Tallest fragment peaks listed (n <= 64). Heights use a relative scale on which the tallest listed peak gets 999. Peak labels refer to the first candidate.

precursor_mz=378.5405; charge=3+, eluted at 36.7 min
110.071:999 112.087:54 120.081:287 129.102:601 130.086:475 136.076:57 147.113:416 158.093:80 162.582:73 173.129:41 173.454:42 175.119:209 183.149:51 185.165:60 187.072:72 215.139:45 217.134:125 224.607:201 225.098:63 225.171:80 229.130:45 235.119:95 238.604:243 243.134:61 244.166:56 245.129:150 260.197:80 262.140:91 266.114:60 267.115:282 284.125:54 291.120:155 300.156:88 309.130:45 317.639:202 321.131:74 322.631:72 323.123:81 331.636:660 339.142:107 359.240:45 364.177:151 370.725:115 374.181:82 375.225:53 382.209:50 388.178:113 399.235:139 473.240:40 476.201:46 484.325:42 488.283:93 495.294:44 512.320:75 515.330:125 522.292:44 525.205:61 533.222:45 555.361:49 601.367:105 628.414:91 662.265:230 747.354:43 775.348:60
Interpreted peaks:
110.071 immonium H
129.102 y1-H2O
130.086 y1-NH3
147.113 y1
187.072 int(GE)
215.139 int(EL-CO)
225.098 b2
238.604 b4++
243.134 int(EL)
260.197 y2
267.115 b5++
300.156 int(GEL)
309.130 int(NHG)
321.131 b3-H2O
322.631 b6-H2O++
323.123 b6-NH3++
331.636 b6++
339.142 b3
388.178 b7++
476.201 b4
533.222 b5
662.265 b6
747.354 a7
775.348 b7
Interpretation: HSNHGELVLK - 0.99
PTMs: none
Chemical formula: C49H80N16O15
Mass error: +0.7 ppm
Bond coverage: 8 of 9
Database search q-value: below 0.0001
Organism: Fusobacterium nucleatum
Measured neutral mass: 1132.600 Da

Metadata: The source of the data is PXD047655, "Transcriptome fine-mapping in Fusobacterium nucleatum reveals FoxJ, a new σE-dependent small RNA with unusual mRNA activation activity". The sample was prepared from Fusobacterium nucleatum subsp. nucleatum ATCC 23726. Sample conditions: strain: ATCC 23726; material: cells; genome: NZ_CP028109.1. The digestion used trypsin. Note that the data were acquired on Orbitrap Fusion with HCD fragmentation.